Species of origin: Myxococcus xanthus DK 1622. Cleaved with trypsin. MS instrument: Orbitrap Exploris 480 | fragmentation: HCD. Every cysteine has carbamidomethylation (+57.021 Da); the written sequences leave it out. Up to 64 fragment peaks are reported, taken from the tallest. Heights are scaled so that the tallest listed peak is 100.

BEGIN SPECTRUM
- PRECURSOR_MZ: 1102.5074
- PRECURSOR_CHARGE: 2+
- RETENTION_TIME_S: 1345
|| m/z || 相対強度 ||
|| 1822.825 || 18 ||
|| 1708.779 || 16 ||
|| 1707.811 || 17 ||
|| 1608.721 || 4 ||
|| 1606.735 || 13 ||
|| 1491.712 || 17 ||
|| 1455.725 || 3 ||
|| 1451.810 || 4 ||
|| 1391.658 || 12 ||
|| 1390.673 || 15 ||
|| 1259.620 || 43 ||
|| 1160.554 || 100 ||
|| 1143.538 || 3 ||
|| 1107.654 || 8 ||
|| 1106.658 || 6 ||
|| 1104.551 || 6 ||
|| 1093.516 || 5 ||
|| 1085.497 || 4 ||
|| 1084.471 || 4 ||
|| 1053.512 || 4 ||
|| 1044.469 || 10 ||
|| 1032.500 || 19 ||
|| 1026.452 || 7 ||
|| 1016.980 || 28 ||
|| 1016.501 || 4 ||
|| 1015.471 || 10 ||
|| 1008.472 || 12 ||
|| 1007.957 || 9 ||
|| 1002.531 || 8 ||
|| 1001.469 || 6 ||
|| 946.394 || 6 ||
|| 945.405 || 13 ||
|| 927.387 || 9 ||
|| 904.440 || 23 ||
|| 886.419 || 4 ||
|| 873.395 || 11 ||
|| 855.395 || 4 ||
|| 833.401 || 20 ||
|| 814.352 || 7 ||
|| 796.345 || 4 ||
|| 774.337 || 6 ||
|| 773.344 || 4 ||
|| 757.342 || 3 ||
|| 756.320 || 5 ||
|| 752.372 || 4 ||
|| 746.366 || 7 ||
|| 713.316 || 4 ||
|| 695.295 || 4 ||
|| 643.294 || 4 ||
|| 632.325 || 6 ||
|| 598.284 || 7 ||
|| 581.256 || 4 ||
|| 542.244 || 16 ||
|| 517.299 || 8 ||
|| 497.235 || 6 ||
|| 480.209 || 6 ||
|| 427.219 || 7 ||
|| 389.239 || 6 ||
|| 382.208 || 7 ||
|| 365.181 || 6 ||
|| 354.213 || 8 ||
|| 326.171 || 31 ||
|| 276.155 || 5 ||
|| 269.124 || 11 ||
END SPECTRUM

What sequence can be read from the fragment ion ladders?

In neutral form, the 2+ precursor at m/z 1102.5074 has a mass of 2203.000 Da.

The y series goes from the C-terminus, and its starting value is water plus a proton (19.018):
y2 276.155: +257.137 = tentatively E + K, or R + T, order unknown
y3 389.239: +113.084 = L/I
y4 517.299: +128.060 = Q
y5 632.325: +115.026 = D
y6 746.366: +114.041 = N
y7 833.401: +87.035 = S
y8 904.440: +71.039 = A
y9 1032.500: +128.060 = Q
y 1160.554: +128.054 = tentatively Q, or A + G, order unknown
y 1259.620: +99.066 = V
y 1390.673: +131.053 = M
y 1491.712: +101.039 = T
y 1606.735: +115.023 = D
y 1822.825: +216.090 = tentatively D + T, or E + S, order unknown
Last y ion to whole peptide (MH+): 381.18 = a gap of unknown composition

Beginning at a proton (1.007), read the b ions from the N-terminus:
b 269.124: +268.117 = tentatively H + M, order unknown
b 382.208: +113.084 = L/I
b 497.235: +115.027 = D
b 598.284: +101.049 = T
b 713.316: +115.032 = D
b 814.352: +101.036 = T
b 945.405: +131.053 = M
b 1044.469: +99.064 = V

These singly charged ions give only part of the sequence: {268.117}LDTDTMV{128.054}QASNDQL{257.137}. Leu and Ile weigh the same, so both are written L.

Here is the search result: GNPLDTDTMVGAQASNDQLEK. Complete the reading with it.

The gap of 268.117 is GNP, calculated 268.117.
The gap of 128.054 is GA, calculated 128.059.
The gap of 257.137 is EK, calculated 257.138.
Calculated mass 2203.006 Da; observed 2203.000 Da.

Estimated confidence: 99%
Fragment ions: {"269.124": "b3+", "276.155": "y2+", "326.171": "internal-PLD", "354.213": "a4+", "365.181": "b4-NH3+", "382.208": "b4+", "389.239": "y3+", "427.219": "internal-PLDT", "480.209": "b5-NH3+", "497.235": "b5+", "517.299": "y4+", "542.244": "internal-PLDTD", "581.256": "b6-NH3+", "598.284": "b6+", "632.325": "y5+", "643.294": "internal-PLDTDT", "695.295": "b7-H2O+", "713.316": "b7+", "746.366": "y6+", "796.345": "b8-H2O+", "814.352": "b8+", "833.401": "y7+", "886.419": "y8-H2O+", "904.440": "y8+", "927.387": "b9-H2O+", "945.405": "b9+", "1007.957": "y19-H2O++", "1008.472": "y19-NH3++", "1015.471": "y9-NH3+", "1016.980": "y19++", "1026.452": "b10-H2O+", "1032.500": "y9+", "1044.469": "b10+", "1084.471": "b11-NH3+", "1093.516": "parent-H2O++", "1143.538": "y11-NH3+", "1160.554": "y11+", "1259.620": "y12+", "1390.673": "y13+", "1491.712": "y14+", "1606.735": "y15+", "1707.811": "y16+", "1822.825": "y17+"}